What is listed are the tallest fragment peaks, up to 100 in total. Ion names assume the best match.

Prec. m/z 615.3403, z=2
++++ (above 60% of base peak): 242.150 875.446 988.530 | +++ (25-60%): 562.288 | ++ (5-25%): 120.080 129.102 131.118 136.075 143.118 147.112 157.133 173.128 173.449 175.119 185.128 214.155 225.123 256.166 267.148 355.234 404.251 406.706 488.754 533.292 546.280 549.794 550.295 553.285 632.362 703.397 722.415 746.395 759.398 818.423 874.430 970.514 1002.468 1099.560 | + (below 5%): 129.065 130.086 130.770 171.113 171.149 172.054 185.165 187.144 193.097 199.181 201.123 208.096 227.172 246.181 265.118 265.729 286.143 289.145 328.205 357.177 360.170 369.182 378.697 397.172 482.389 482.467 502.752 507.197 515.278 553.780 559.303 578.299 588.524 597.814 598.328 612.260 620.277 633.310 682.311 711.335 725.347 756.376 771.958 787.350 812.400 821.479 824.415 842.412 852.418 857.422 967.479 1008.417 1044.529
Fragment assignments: 129.102 = y1-H2O, 130.086 = y1-NH3, 143.118 = internal-IG-CO, 147.112 = y1, 171.113 = internal-IG, 173.128 = internal-TV-CO, 201.123 = internal-TV, 214.155 = a2, 225.123 = b2-NH3, 242.150 = b2, 246.181 = y2, 355.234 = b3, 357.177 = internal-IGDA, 404.251 = y4, 515.278 = y5-H2O, 533.292 = y5, 549.794 = y11-H2O++, 550.295 = y11-H2O++ isotope, 632.362 = y6, 703.397 = y7, 818.423 = y8, 875.446 = y9, 967.479 = b10-NH3, 970.514 = y10-H2O, 988.530 = y10, 1099.560 = y11-NH3
Putative peptide: IQIGDAVEGTVK
Match probability: 0.99
Other possibilities: none in contention
Molecular formula: C53H92N14O19
Share of listed intensity explained: 54%
Backbone bonds with an ion: 9 of 11
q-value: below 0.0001
Observed mass: 1228.666 Da
Order not shown by the fragments: I1-Q2, G9-T10

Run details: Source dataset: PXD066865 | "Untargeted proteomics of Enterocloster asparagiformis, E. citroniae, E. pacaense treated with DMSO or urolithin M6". Sample conditions: material: cell lysate; treatment: vehicle (DMSO); time: 4 h. The enzyme used for digestion was trypsin. Spectra were acquired on Orbitrap Fusion.